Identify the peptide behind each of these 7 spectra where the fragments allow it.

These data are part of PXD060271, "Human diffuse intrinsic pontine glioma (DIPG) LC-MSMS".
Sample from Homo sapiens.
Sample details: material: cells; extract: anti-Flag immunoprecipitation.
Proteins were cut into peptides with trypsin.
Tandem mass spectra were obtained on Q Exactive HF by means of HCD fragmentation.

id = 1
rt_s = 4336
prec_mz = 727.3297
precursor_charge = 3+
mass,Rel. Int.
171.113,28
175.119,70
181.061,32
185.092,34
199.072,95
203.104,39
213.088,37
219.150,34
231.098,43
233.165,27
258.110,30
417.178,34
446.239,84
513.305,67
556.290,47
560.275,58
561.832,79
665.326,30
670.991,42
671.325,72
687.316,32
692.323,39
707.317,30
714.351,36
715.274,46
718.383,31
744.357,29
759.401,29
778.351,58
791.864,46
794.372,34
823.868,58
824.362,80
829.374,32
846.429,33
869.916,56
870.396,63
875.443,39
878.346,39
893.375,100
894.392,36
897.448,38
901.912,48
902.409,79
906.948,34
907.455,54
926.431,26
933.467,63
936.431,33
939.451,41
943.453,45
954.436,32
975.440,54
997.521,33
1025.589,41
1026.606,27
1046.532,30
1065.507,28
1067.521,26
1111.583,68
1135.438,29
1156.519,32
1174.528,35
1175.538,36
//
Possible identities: no reliable match

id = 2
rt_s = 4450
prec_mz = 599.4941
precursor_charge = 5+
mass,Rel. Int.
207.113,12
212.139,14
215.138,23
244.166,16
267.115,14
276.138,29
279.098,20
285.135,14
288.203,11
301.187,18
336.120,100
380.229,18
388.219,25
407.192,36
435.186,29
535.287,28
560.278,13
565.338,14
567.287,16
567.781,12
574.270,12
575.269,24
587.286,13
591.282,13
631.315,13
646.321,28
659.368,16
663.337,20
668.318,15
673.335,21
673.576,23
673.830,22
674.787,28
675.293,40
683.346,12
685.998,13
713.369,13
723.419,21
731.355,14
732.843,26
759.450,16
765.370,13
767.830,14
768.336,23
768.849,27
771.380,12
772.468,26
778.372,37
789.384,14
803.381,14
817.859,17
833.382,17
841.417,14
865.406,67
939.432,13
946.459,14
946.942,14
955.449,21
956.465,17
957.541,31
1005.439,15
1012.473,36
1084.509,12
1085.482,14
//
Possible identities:
* M[Oxidation]VH[Carbamidomethyl]FLTHYADKIESVHFSDQFSGPK (speculative, 30%)
* M[Oxidation]VHFLTH[Carbamidomethyl]YADKIESVHFSDQFSGPK (speculative, 25%)
* [Carbamidomethyl]-M[Oxidation]VHFLTHYADKIESVHFSDQFSGPK (speculative, 15%)
* none of these (speculative, 30%)
Peak identities (top candidate):
y2: 244.166
y3: 301.187
y4: 388.219
y5: 535.287
y6: 663.337
y7: 778.372
y8: 865.406
y9: 1012.473
y10++: 575.269
y12++: 668.318
y13++: 732.843
y14++: 789.384
y17++: 946.459
y17+++: 631.315
y19+++: 731.355
b9++: 587.286
y6-NH3: 646.321
b8-H2O: 1084.509

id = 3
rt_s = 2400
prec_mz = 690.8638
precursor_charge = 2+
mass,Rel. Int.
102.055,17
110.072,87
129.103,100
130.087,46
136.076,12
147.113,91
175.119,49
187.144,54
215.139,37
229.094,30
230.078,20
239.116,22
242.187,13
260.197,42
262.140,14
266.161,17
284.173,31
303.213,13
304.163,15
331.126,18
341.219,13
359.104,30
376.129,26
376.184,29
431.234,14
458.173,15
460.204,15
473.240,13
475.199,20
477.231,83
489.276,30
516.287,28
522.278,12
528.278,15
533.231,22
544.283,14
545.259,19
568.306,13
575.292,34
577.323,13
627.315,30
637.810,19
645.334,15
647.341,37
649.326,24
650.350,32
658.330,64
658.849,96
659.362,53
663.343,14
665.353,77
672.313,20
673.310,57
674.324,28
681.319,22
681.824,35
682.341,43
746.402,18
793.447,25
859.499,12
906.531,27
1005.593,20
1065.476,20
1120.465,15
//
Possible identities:
* [Carbamidomethyl]-NGM[Oxidation]VLKPHFHK (tentative, 60%)
* none of these (tentative, 40%)
Peak identities:
y1: 147.113
y2: 284.173
y4: 568.306
y5: 665.353
y6: 793.447
y7: 906.531
y8: 1005.593
b2: 229.094
b3: 376.129
b4: 475.199
y1-H2O: 129.103
y1-NH3: 130.087
y2-H2O: 266.161
b3-NH3: 359.104
b4-NH3: 458.173
imm H: 110.072

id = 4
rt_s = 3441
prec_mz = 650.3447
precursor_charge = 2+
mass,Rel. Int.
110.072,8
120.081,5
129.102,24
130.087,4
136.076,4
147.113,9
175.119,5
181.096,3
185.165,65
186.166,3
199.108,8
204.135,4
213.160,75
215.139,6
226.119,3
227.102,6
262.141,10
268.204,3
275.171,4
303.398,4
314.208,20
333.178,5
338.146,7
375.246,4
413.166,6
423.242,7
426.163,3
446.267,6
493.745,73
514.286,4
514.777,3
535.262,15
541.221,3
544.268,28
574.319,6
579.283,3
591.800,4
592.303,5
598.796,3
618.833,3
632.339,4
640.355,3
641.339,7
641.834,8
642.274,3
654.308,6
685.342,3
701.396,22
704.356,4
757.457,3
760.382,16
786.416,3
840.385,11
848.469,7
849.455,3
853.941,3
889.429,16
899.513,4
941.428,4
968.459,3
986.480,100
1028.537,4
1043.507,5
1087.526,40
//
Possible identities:
* VLTPEE[Carbamidomethyl]QLADK (fair, 70%)
* none of these (speculative, 30%)
Peak identities:
y1: 147.113
y2: 262.141
y3: 333.178
y4: 446.267
y5: 574.319
y6: 760.382
y7: 889.429
y8: 986.480
y8++: 493.745
y9: 1087.526
y9++: 544.268
b2: 213.160
b3: 314.208
y1-H2O: 129.102
y1-NH3: 130.087
y8-H2O: 968.459
y9-H2O++: 535.262
y10-H2O++: 591.800
y10-NH3++: 592.303
a2: 185.165
parent-H2O++: 641.339
parent-NH3++: 641.834
internal-TP-H2O: 181.096
internal-TP: 199.108
internal-LT: 215.139
internal-PE: 227.102
internal-PEE[Carbamidomethyl]: 413.166
internal-PEE[Carbamidomethyl]QL: 654.308
a2 iso1: 186.166

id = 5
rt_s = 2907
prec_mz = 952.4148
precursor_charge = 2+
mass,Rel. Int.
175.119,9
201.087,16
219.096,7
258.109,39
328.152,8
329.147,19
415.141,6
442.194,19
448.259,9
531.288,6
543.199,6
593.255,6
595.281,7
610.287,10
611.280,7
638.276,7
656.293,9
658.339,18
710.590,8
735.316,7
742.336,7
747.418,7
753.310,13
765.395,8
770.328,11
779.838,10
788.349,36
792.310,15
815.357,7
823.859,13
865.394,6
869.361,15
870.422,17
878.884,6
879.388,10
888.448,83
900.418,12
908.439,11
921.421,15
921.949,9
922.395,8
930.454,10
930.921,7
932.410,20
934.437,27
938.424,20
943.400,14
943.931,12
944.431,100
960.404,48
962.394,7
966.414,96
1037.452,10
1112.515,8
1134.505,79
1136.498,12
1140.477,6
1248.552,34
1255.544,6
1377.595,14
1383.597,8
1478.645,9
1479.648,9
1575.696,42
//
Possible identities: unidentified

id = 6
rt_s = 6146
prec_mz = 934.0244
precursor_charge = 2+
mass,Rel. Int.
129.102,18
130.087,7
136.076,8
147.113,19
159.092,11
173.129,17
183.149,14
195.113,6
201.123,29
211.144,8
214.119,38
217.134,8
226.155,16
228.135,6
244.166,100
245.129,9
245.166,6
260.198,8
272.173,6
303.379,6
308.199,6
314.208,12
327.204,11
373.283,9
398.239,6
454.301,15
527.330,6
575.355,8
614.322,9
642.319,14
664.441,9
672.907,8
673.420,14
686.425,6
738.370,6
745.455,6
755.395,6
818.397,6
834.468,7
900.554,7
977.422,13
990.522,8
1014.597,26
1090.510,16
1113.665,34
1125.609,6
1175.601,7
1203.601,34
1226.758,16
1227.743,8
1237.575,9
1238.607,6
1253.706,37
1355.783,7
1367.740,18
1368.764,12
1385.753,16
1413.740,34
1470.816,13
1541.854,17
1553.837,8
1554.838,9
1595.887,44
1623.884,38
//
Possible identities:
* TVLWNPEDLIPLPIPK and a sodium ion in place of a proton (+21.982 Da), position not fixed by the fragments (good, 90%)
Peak identities:
y1: 147.113
y2: 244.166
y4: 454.301
y6: 664.441
y11: 1253.706
y12: 1367.740
y13: 1553.837
b2: 201.123
b3: 314.208
b5: 614.322
b8: 977.422
b9: 1090.510
b10: 1203.601
b12: 1413.740
b14: 1623.884
y1-H2O: 129.102
y1-NH3: 130.087
y2-H2O: 226.155
a2: 173.129
a10: 1175.601
a14: 1595.887
internal-IP-CO: 183.149
internal-IP: 211.144
internal-PLP: 308.199
imm W: 159.092
y13 iso1: 1554.838

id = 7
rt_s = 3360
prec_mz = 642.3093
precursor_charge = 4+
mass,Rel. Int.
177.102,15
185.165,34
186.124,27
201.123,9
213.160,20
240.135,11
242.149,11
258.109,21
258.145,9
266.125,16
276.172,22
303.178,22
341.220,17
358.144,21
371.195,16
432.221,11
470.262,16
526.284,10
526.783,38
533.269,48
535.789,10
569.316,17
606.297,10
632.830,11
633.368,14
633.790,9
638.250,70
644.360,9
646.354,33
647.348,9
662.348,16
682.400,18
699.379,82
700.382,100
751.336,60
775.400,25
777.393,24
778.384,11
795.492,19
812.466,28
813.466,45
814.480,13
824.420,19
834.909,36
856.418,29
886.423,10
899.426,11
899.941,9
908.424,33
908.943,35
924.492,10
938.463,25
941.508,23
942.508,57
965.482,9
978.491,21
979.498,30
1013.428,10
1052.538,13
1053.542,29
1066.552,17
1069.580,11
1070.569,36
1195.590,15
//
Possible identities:
* HQEGE[Carbamidomethyl]IFDTEKEKYEITEQR (speculative, 35%)
* HQE[Carbamidomethyl]GEIFDTEKEKYEITEQR (speculative, 35%)
* none of these (speculative, 30%)
Peak identities (top candidate):
y2: 303.178
y3: 432.221
y4: 533.269
y5: 646.354
y6: 775.400
y7: 938.463
y8: 1066.552
y9: 1195.590
y10++: 662.348
y12++: 777.393
y13++: 834.909
b2: 266.125
b5: 638.250
b6: 751.336
b8: 1013.428
y14-H2O++: 899.426